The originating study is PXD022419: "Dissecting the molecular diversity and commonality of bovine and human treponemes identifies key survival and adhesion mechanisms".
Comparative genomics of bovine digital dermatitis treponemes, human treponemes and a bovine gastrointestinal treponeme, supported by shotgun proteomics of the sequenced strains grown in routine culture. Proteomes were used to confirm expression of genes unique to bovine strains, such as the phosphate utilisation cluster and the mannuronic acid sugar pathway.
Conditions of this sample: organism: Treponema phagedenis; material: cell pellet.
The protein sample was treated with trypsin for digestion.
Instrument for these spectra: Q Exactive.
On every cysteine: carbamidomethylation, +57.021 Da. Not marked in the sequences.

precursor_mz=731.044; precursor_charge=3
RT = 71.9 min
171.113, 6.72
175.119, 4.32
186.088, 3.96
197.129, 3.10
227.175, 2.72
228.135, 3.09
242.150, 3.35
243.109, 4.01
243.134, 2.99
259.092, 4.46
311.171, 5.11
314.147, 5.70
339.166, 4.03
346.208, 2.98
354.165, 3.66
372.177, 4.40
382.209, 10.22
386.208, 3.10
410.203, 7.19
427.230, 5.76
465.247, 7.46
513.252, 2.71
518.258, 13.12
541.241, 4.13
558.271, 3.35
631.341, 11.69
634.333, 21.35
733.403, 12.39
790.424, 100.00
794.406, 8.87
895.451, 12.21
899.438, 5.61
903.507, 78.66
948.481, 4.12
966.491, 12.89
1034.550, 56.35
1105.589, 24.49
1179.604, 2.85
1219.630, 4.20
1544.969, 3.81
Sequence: EELLEGVEIGGVATYLGDAQK
Probability: 99%
Elemental formula: C96H155N23O35 | Calculated mass: 2190.1056 Da | Bonds covered: 10 of 20 | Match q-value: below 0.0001 | Source protein: Pyridine nucleotide-disulfide oxidoreductase (FUT82_17000, A0A0B7GSM5) | Measured neutral mass: 2190.110 Da | Residues whose order the peaks leave open: L4-E8, G10-V12, G17-D18, A19-K21
Peak annotations:
259.092  b2+
346.208  y3+
354.165  b3-H2O+
372.177  b3+
518.258  y5+
631.341  y6+
794.406  y7+
895.451  y8+
899.438  b8+
948.481  y9-H2O+
966.491  y9+
1179.604  y12+
Looks chimeric with: LGANAMLGVSMAVAR [z=2] - b2+ 171.113, y1+ 175.119, b3+ 242.150, b5+ 427.230, b6+ 558.271, y6+ 634.333, y7+ 733.403, y8+ 790.424, y9+ 903.507, y10+ 1034.550, y11+ 1105.589, y12+ 1219.630